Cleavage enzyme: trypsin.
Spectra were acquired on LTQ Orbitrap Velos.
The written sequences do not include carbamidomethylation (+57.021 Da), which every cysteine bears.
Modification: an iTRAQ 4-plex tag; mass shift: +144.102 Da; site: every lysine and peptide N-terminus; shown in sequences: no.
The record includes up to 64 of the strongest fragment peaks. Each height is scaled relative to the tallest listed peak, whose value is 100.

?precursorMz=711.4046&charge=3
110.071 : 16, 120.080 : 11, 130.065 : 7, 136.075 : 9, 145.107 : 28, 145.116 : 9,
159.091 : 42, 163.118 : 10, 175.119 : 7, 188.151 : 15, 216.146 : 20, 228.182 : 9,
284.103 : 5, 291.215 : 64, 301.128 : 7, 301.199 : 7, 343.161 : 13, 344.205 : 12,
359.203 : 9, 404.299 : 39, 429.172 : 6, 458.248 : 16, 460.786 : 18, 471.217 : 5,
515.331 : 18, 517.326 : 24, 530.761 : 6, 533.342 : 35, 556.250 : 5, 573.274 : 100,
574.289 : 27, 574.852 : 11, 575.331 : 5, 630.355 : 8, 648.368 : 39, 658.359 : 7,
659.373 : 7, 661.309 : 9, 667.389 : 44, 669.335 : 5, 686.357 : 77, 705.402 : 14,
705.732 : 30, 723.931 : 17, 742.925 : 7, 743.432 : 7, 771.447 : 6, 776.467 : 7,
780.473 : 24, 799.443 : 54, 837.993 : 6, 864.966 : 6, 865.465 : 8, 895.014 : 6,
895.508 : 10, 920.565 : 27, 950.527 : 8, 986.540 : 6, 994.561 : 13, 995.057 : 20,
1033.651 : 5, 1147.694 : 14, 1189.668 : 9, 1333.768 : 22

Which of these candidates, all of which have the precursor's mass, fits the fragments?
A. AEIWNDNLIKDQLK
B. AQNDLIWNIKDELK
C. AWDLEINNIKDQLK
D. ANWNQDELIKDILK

B: AQNDLIWNIKDELK. Counting the matched b and y ions gives 6 for A, 23 for B, 7 for C and 4 for D.

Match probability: 99%
Fragment matches: 145.11 = cleaved tag, 159.09 = imm(W), 188.15 = a1, 216.15 = b1, 291.22 = y1, 301.13 = WN internal, 343.16 = NDL internal, 344.21 = b2, 404.30 = y2, 458.25 = b3, 460.79 = y5(2+), 471.22 = QNDL internal, 515.33 = y3-H2O, 517.33 = y6(2+), 533.34 = y3, 556.25 = b4-NH3, 573.27 = b4, 630.36 = y4-H2O, 648.37 = y4, 658.36 = a5, 667.39 = y8(2+), 669.34 = b5-NH3, 686.36 = b5, 705.40 = precursor-H2O(3+), 705.73 = precursor-NH3(3+), 723.93 = y9(2+), 742.93 = b10(2+), 743.43 = b10(2+) isotope, 771.45 = a6, 780.47 = y10(2+), 799.44 = b6, 837.99 = y11(2+), 864.97 = b12(2+), 865.47 = b12(2+) isotope, 895.01 = y12(2+), 895.51 = y12(2+) isotope, 920.57 = y5, 950.53 = y13-NH3(2+), 1033.65 = y6, 1147.69 = y7, 1333.77 = y8